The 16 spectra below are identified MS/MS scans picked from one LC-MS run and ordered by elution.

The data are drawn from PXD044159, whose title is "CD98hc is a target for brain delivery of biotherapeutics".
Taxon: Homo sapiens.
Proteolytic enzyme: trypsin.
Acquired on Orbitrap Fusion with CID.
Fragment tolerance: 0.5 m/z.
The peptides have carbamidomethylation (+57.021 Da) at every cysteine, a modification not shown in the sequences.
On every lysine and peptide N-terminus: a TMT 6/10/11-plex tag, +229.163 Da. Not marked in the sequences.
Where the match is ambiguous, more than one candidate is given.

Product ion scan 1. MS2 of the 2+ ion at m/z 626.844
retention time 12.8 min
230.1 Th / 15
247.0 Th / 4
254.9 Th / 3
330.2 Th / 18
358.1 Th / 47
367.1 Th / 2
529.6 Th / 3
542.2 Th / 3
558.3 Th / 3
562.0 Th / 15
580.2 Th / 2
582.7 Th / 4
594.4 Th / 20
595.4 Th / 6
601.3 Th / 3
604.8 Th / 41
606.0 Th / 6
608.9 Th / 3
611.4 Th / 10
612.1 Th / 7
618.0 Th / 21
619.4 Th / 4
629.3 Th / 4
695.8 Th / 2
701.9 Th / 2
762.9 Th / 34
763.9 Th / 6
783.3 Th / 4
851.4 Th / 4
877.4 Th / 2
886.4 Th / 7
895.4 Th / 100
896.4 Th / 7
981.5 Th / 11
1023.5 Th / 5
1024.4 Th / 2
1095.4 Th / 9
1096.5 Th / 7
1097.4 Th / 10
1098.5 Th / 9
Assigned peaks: 895.4: y9 | 358.1: b1 | 542.2: b3 | 629.3: b4 | 783.3: b6 | 981.5: b8 | 877.4: y9-H2O | 611.4: b4-H2O | 330.2: a1 | 601.3: a4 | 618.0: parent-H2O^2 | 896.4: y9 iso1
Candidates:
#1 QPSSPGPTPR: 99%
Cleavages seen: 5 of 9; Neutral mass: 1251.673 Da; Order not shown by the fragments: P2-S3, P5-G6, P7-T8, P9-R10

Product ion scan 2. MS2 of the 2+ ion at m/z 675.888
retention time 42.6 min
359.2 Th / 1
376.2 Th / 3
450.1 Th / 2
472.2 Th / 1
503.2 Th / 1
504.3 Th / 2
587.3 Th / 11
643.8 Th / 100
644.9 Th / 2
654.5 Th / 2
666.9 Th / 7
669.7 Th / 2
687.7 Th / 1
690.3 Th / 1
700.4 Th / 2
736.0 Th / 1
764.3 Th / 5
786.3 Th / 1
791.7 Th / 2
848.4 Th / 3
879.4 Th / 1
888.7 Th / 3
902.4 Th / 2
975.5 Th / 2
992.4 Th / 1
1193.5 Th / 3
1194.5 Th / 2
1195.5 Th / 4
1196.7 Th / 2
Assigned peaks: 376.2: y1 | 764.3: y4 | 587.3: b3 | 666.9: parent-H2O^2
Candidates:
#1 EIDQM(+15.99)IK: 98%
Cleavages seen: 2 of 6; Neutral mass: 1349.761 Da; Order not shown by the fragments: E1-D3, Q4-I6

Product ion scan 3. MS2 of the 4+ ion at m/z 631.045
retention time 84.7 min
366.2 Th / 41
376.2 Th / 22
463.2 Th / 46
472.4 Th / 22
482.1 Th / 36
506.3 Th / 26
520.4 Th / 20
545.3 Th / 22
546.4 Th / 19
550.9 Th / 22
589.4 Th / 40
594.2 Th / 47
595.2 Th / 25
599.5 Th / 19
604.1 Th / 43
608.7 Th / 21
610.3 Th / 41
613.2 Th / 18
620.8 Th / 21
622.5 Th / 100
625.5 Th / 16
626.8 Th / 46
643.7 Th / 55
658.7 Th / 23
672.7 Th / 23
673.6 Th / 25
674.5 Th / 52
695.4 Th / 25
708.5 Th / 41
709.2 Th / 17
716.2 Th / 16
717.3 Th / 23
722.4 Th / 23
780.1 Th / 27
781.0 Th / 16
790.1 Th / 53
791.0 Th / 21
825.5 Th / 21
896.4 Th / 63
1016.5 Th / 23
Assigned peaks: 463.2: y3 | 594.2: y4 | 366.2: y5^2 | 472.4: y7^2 | 722.4: y11^2 | 482.1: y11^3 | 780.1: y12^2 | 520.4: y12^3 | 708.5: b10^2 | 790.1: b11^2 | 896.4: b13^2 | 643.7: b14^3 | 589.4: b3 or y9^2 | 626.8: parent-H2O^4
Candidates:
#1 LVFCTIDHEAYPDHMCQR: 99%
Cleavages seen: 7 of 17; Neutral mass: 2520.151 Da; Order not shown by the fragments: L1-I6, H8-A10, P12-D13, C16-R18

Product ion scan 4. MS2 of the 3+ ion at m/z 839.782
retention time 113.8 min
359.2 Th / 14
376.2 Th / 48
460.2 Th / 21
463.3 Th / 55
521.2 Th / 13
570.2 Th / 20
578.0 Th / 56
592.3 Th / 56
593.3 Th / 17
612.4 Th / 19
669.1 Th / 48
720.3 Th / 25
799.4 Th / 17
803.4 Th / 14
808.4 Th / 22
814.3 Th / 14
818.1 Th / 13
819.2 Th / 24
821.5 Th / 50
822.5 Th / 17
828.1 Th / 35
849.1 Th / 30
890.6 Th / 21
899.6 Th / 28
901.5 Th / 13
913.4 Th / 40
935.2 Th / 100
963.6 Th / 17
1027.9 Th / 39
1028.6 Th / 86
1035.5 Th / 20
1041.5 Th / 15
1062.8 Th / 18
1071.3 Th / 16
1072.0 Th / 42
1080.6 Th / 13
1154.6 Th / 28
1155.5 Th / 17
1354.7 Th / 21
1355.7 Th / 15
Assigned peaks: 376.2: y1 | 463.3: y2 | 592.3: y3 | 720.3: y4 | 821.5: y5 | 1035.5: y7 | 359.2: b1 | 570.2: b3 | 814.3: b5 | 913.4: b6 | 1041.5: b7 | 521.2: b7^2 | 1154.6: b8 | 578.0: b8^2 | 1354.7: b10 | 799.4: b12^2 | 849.1: b13^2 | 899.6: b14^2 | 963.6: b15^2 | 1027.9: b16^2 | 1072.0: b17^2 | 612.4: b9-H2O^2 | 669.1: b10-H2O^2 | 890.6: b14-H2O^2 | 1062.8: b17-H2O^2 | 803.4: y12^2 or y5-H2O | 593.3: y3 iso1 | 822.5: y5 iso1 | 1155.5: b8 iso1 | 1355.7: b10 iso1
Candidates:
#1 EPNPM(+15.99)VQLSIQDVTQESK: 99%
Cleavages seen: 14 of 17; Neutral mass: 2516.324 Da; Order not shown by the fragments: P2-N3, P4-M5, S9-I10

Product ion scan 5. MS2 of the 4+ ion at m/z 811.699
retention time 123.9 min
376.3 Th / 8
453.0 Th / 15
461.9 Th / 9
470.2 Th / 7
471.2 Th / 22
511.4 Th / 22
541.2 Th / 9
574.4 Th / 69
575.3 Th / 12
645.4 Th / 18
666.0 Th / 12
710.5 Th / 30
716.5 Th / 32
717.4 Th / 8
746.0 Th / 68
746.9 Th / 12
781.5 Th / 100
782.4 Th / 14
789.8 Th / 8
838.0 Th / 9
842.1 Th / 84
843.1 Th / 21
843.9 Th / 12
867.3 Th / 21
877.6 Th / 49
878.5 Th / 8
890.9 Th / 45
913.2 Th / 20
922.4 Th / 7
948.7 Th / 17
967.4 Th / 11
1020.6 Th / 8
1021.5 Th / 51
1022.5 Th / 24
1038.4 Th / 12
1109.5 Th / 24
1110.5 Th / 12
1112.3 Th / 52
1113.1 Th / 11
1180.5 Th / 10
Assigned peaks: 376.3: y1 | 574.4: y3 | 645.4: y4 | 716.5: y5 | 842.1: y15^2 | 877.6: y16^2 | 913.2: y17^2 | 948.7: y18^2 | 1112.3: y21^2 | 471.2: b3 | 922.4: b8 | 461.9: b8^2 | 1021.5: b9 | 511.4: b9^2 | 710.5: b13^2 | 746.0: b14^2 | 781.5: b15^2 | 1109.5: b21^2 | 575.3: y3 iso1 | 717.4: y5 iso1 | 1022.5: b9 iso1
Candidates:
#1 AAVPPGTVVPTEAAAPTEVTEGPGVAAPTK: 90%
Cleavages seen: 12 of 29; Neutral mass: 3242.767 Da; Order not shown by the fragments: A1-V3, P4-V8, P10-E12, P16-E21, G22-V25, P28-T29

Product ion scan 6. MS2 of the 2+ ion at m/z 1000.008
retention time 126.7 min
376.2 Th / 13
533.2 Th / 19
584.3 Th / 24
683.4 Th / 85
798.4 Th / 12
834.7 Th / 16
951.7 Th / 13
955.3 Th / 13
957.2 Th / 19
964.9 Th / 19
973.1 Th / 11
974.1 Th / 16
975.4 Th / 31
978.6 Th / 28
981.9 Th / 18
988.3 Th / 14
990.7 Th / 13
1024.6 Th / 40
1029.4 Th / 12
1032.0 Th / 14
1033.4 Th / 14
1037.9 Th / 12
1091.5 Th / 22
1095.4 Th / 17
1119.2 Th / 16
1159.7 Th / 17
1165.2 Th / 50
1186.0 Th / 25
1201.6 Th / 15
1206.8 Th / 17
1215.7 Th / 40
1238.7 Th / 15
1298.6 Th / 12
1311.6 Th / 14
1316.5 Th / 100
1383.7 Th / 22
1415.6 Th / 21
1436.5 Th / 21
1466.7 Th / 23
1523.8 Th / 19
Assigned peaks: 584.3: y5 | 683.4: y6 | 798.4: y7 | 1024.6: y9 | 1466.7: y13 | 1523.8: y14 | 533.2: b3 | 975.4: b7 | 1201.6: b9 | 1316.5: b10 | 1415.6: b11 | 1298.6: b10-H2O
Candidates:
#1 DMGPPTFPEDVPALQR: 90%
Cleavages seen: 6 of 15; Neutral mass: 1998.001 Da; Order not shown by the fragments: D1-M2, P4-F7, P8-E9, P12-R16

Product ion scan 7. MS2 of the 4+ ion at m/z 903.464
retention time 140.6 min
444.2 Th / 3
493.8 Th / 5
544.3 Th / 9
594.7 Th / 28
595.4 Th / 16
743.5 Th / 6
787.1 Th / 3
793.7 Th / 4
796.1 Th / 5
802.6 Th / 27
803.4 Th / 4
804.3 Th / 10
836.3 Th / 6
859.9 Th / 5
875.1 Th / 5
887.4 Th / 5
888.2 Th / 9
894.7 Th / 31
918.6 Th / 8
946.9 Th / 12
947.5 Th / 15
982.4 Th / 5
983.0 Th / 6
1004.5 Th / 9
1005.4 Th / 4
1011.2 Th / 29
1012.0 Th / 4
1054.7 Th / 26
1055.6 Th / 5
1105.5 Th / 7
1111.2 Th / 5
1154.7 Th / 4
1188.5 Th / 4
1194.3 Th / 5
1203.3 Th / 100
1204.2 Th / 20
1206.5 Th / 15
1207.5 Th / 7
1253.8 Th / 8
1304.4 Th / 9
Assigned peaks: 793.7: y14^2 | 875.1: y15^2 | 918.6: y16^2 | 946.9: y17^2 | 982.4: y18^2 | 1011.2: y19^2 | 1054.7: y20^2 | 1111.2: y21^2 | 1154.7: y22^2 | 1203.3: y23^2 | 802.6: y23^3 | 1253.8: y24^2 | 836.3: y24^3 | 1304.4: y25^2 | 804.3: b5 | 1004.5: b7 | 1206.5: b9 | 887.4: b6-H2O | 1188.5: b9-H2O | 1005.4: b7 iso1 | 1207.5: b9 iso1
Candidates:
#1 CEEGVTVTTPSLSGAGSYLALPALTNTHHELR: 90%
Cleavages seen: 13 of 31; Neutral mass: 3609.827 Da; Order not shown by the fragments: C1-V5, T6-V7, L19-R32

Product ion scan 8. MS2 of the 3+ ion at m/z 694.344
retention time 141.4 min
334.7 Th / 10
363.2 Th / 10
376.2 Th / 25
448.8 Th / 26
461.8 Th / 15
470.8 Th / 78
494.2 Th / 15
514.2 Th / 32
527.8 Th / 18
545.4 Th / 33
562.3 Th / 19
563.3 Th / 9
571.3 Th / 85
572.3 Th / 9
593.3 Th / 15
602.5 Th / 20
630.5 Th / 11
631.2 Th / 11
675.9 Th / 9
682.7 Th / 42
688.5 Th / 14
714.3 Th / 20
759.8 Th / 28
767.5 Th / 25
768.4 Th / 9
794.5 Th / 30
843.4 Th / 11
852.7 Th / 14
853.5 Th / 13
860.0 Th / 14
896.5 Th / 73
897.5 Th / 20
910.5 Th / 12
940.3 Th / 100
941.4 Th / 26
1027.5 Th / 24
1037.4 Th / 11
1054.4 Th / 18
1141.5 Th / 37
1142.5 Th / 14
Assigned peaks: 363.2: y3 | 494.2: y4 | 714.3: y6 | 843.4: y7 | 940.3: y8 | 470.8: y8^2 | 1054.4: y9 | 527.8: y9^2 | 593.3: y10^2 | 767.5: b5 | 896.5: b6 | 1027.5: b7 | 514.2: b7^2 | 1141.5: b8 | 794.5: b12^2 | 860.0: b13^2 | 910.5: b14^2 | 461.8: y8-H2O^2 | 1037.4: y9-NH3 | 562.3: b8-H2O^2 | 571.3: b8^2 or b3 | 688.5: parent-H2O^3 | 768.4: b5 iso1 | 897.5: b6 iso1 | 941.4: y8 iso1 | 1142.5: b8 iso1
Candidates:
#1 LEVPVEMNPEGYMTSR: 99%
Cleavages seen: 9 of 15; Neutral mass: 2080.010 Da; Order not shown by the fragments: L1-V5, G11-Y12, S15-R16

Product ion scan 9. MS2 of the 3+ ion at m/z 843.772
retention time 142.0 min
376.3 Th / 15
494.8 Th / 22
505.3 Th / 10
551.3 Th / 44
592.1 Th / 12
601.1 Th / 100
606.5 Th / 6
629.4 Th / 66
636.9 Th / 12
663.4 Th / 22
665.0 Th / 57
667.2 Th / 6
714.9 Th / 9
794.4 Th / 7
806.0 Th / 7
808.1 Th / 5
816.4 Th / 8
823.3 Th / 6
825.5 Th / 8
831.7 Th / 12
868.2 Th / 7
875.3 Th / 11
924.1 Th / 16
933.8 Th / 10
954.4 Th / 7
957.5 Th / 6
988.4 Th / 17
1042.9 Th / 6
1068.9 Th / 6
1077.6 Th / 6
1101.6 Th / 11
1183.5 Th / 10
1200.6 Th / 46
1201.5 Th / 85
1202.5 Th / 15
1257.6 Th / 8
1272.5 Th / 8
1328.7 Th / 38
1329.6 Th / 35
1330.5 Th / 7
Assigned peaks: 376.3: y1 | 505.3: y2 | 606.5: y3 | 663.4: y4 | 794.4: y5 | 957.5: y6 | 1201.5: y8 | 1272.5: y9 | 636.9: y9^2 | 714.9: y11^2 | 875.3: b6 | 988.4: b7 | 494.8: b7^2 | 1101.6: b8 | 551.3: b8^2 | 1200.6: b9 | 601.1: b9^2 | 1257.6: b10 | 629.4: b10^2 | 1328.7: b11 | 665.0: b11^2 | 1077.6: b18^2 | 1183.5: y8-H2O | 933.8: b15^2 or y15-NH3^2 | 1202.5: y8 iso1
Candidates:
#1 DSNTDILLVGAPM(+15.99)YMGTEK: 98%
Cleavages seen: 12 of 18; Neutral mass: 2528.294 Da; Order not shown by the fragments: D1-I6, P12-M13

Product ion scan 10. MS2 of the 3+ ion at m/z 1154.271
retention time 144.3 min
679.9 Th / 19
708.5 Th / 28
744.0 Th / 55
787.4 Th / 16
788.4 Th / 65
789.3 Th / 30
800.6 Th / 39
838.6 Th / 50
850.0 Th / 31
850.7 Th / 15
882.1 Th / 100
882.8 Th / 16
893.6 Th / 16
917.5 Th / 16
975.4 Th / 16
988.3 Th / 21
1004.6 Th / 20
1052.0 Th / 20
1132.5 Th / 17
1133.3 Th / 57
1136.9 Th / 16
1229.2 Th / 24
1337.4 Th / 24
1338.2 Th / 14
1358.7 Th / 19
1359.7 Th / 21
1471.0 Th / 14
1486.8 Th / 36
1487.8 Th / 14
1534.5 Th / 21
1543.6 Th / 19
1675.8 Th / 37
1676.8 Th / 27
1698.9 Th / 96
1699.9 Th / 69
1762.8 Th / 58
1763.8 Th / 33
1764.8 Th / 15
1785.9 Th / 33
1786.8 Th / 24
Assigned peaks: 788.4: y5 | 917.5: y6 | 1004.6: y7 | 1675.8: y13 | 838.6: y13^2 | 1762.8: y14 | 882.1: y14^2 | 988.3: y16^2 | 1052.0: y18^2 | 1358.7: b11 | 679.9: b11^2 | 708.5: b12^2 | 800.6: b14^2 | 1698.9: b15 | 850.0: b15^2 | 1785.9: b16 | 893.6: b16^2 | 1229.2: b22^2 | 1337.4: b24^2 | 1486.8: b13 or b27^2 | 789.3: y5 iso1 | 1676.8: y13 iso1 | 1699.9: b15 iso1 | 1763.8: y14 iso1 | 1786.8: b16 iso1
Candidates:
#1 QVSVTNDGSQLGALVSPECGDLSEPTTLK: 90%
Cleavages seen: 9 of 28; Neutral mass: 3459.791 Da; Order not shown by the fragments: Q1-L11, P17-L22, P25-K29

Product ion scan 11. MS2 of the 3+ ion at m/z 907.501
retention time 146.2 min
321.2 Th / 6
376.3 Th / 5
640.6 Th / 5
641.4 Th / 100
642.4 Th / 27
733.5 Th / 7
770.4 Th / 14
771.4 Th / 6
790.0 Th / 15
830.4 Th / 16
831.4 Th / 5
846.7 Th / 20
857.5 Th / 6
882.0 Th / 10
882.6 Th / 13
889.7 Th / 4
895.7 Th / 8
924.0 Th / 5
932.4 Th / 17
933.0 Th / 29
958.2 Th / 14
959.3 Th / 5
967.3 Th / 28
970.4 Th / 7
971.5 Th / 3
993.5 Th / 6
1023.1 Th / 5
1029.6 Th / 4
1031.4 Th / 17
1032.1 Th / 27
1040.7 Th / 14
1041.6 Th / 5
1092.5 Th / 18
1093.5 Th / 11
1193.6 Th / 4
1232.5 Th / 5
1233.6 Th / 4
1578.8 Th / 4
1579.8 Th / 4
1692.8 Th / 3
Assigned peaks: 376.3: y1 | 641.4: y4 | 321.2: y4^2 | 770.4: y5 | 857.5: y6 | 1029.6: y8 | 830.4: b6 | 993.5: b7 | 1092.5: b8 | 1193.6: b9 | 733.5: b12^2 | 1578.8: b13 | 790.0: b13^2 | 846.7: b14^2 | 882.0: b15^2 | 932.4: b16^2 | 1040.7: b18^2 | 967.3: b17-H2O^2 | 1031.4: y18^2 or b18-H2O^2 | 642.4: y4 iso1 | 771.4: y5 iso1 | 831.4: b6 iso1 | 1093.5: b8 iso1 | 1579.8: b13 iso1
Candidates:
#1 SDIDAVYVTTNGIIATSEPPAK: 99%
Cleavages seen: 12 of 21; Neutral mass: 2719.481 Da; Order not shown by the fragments: S1-V6, T10-G12, P19-A21

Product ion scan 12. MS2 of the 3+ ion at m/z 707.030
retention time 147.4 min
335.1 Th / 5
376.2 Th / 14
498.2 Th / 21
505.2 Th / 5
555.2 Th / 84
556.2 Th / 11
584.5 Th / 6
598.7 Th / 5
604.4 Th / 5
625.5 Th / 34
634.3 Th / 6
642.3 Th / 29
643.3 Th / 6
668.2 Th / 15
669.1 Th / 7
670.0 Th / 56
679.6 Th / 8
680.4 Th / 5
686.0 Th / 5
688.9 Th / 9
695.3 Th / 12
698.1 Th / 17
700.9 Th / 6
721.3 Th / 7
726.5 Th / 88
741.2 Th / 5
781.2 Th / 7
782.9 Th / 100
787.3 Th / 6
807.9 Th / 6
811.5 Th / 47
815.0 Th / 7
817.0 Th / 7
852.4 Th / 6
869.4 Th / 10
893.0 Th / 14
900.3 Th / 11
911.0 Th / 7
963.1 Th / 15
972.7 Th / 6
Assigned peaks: 335.1: y2 | 498.2: y3 | 555.2: y4 | 668.2: y5 | 781.2: y6 | 852.4: y7 | 869.4: b5 | 598.7: b8^2 | 634.3: b9^2 | 670.0: b10^2 | 726.5: b11^2 | 782.9: b12^2 | 811.5: b13^2 | 893.0: b14^2 | 625.5: y11^2 or b9-H2O^2 | 556.2: y4 iso1 | 669.1: y5 iso1
Candidates:
#1 YEAIYPETAAILGYCR: 90%
Cleavages seen: 8 of 15; Neutral mass: 2118.068 Da; Order not shown by the fragments: Y1-Y5, P6-T8, C15-R16

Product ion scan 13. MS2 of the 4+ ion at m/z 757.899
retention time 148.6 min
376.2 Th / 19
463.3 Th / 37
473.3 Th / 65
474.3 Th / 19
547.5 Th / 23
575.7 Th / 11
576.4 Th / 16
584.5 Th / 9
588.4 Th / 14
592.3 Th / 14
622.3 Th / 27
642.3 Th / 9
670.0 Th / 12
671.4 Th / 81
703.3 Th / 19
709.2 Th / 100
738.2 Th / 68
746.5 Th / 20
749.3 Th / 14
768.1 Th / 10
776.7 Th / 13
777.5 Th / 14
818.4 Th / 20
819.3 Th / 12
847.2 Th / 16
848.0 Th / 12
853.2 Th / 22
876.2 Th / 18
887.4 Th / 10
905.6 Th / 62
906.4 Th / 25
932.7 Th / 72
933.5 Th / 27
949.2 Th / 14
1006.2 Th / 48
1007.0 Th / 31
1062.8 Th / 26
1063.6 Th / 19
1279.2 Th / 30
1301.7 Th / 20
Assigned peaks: 376.2: y1 | 473.3: y2 | 588.4: y3 | 703.3: y4 | 818.4: y5 | 905.6: y6 | 463.3: b6^2 | 547.5: b8^2 | 876.2: b15^2 | 932.7: b16^2 | 1006.2: b17^2 | 1062.8: b18^2 | 887.4: y6-H2O | 474.3: y2 iso1 | 819.3: y5 iso1 | 906.4: y6 iso1
Candidates:
#1 ERIPEAPAGPPSDFGLFLSDDDPK: 99%
Cleavages seen: 11 of 23; Neutral mass: 3027.567 Da; Order not shown by the fragments: E1-A6, P7-A8, G9-G15

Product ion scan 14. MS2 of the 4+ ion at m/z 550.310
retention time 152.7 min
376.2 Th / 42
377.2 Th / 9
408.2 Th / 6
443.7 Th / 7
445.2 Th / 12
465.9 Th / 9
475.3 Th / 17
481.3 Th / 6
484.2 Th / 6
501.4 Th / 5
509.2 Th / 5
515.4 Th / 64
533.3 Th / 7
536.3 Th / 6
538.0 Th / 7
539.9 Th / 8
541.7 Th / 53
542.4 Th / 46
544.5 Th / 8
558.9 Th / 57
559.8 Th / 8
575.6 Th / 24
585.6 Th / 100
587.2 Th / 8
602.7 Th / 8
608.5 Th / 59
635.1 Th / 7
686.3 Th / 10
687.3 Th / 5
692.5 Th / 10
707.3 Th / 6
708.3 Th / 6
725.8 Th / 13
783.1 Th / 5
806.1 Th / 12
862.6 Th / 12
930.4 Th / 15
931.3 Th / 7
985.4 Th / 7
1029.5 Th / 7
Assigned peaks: 376.2: y1 | 475.3: y2 | 541.7: y8^2 | 585.6: y9^2 | 635.1: y10^2 | 692.5: y11^2 | 587.2: b3 | 686.3: b4 | 930.4: b6 | 465.9: b6^2 | 1029.5: b7 | 515.4: b7^2 | 558.9: b8^2 | 806.1: b13^2 | 862.6: b14^2 | 377.2: y1 iso1 | 687.3: b4 iso1 | 931.3: b6 iso1
Candidates:
#1 VEEVEDVSPGPWGLVK: 99%
Cleavages seen: 9 of 15; Neutral mass: 2197.211 Da; Order not shown by the fragments: V1-E3, P9-G13

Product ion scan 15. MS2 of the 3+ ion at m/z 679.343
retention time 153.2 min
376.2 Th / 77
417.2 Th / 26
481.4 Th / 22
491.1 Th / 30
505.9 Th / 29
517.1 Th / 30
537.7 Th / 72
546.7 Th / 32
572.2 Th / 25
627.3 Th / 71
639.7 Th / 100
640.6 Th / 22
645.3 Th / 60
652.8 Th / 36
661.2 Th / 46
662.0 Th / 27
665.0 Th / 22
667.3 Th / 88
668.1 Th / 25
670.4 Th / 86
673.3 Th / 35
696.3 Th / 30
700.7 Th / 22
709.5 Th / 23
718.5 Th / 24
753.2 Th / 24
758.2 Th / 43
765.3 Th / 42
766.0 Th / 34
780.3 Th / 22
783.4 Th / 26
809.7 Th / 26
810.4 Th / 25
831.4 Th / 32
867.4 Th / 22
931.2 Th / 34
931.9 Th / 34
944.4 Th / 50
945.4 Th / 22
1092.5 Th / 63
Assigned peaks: 517.1: y4 | 645.3: y5 | 758.2: y6 | 944.4: y7 | 1092.5: b7 | 546.7: b7^2 | 639.7: b8^2 | 696.3: b9^2 | 931.9: b13^2 | 537.7: b7-H2O^2 | 673.3: parent-H2O^3 | 945.4: y7 iso1
Candidates:
#1 VCMEETLWLQDNIR: 90%
Cleavages seen: 5 of 13; Neutral mass: 2035.007 Da; Order not shown by the fragments: V1-L7, D11-I13

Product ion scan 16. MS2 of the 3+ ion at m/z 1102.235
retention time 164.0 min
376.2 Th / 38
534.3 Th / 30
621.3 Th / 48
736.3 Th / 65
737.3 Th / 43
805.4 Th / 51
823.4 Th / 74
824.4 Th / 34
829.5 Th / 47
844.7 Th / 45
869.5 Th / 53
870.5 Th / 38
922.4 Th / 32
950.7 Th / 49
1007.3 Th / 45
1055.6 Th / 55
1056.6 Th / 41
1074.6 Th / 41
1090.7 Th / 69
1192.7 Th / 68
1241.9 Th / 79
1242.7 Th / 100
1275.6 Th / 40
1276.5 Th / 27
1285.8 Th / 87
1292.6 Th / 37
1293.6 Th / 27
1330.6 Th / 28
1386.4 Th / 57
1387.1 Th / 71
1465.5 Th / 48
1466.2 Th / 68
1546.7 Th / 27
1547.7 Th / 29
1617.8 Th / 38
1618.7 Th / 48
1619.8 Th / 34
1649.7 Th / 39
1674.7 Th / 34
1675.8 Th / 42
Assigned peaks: 376.2: y1 | 534.3: y3 | 621.3: y4 | 736.3: y5 | 823.4: y6 | 922.4: y7 | 1292.6: y11 | 844.7: y16^2 | 869.5: b7 | 1055.6: b9 | 1330.6: b11 | 1546.7: b13 | 1617.8: b14 | 1674.7: b15 | 950.7: b18^2 | 1007.3: b19^2 | 1241.9: b24^2 | 1386.4: b27^2 | 1465.5: b29^2 | 824.4: y6 iso1 | 1056.6: b9 iso1 | 1293.6: y11 iso1 | 1547.7: b13 iso1 | 1675.8: b15 iso1
Candidates:
#1 VGEAGLLSVDCSEAGPGALGLEAVSDSGTK: 90%
Cleavages seen: 14 of 29; Neutral mass: 3303.683 Da; Order not shown by the fragments: V1-L7, S8-V9, D10-C11, S12-E13, P16-A18, G20-A23, G28-T29